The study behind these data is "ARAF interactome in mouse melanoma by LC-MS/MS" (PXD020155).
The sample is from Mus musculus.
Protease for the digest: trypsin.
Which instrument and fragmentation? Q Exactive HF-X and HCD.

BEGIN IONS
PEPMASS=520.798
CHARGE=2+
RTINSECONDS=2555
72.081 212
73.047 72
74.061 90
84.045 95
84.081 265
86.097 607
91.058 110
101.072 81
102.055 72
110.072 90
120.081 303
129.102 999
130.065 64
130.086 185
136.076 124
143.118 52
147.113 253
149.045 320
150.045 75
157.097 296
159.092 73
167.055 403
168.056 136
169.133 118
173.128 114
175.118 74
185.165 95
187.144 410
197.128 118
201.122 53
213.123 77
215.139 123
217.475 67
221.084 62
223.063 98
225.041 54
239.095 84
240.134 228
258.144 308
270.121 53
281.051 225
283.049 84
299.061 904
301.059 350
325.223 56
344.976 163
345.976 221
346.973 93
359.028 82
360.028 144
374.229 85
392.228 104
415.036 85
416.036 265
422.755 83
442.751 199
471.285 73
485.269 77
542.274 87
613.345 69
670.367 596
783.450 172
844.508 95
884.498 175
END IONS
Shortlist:
1) GVTLGFRYK | 0.99
Modified residues: none
Calculated mass: 1039.5815 Da
Protein: Large ribosomal subunit protein uL6 (Rpl9, P51410)
Taxon: Mus musculus
Neutral mass: 1039.581 Da
Residues the ladder does not order: G1-V2, F6-Y8
Fragment annotation:
V immonium	72.081
T immonium	74.061
K-NH3 immonium	84.081
L/I immonium	86.097
F immonium	120.081
a2	129.102
y1-NH3	130.086
Y immonium	136.076
y1	147.113
b2	157.097
internal VT-CO	173.128
internal TL-CO	187.144
internal TL-H2O	197.128
internal VT	201.122
internal TL	215.139
b3-H2O	240.134
b3	258.144
y6++	392.228
y7++	442.751
y4	613.345
y5	670.367
y6	783.450
y7	884.498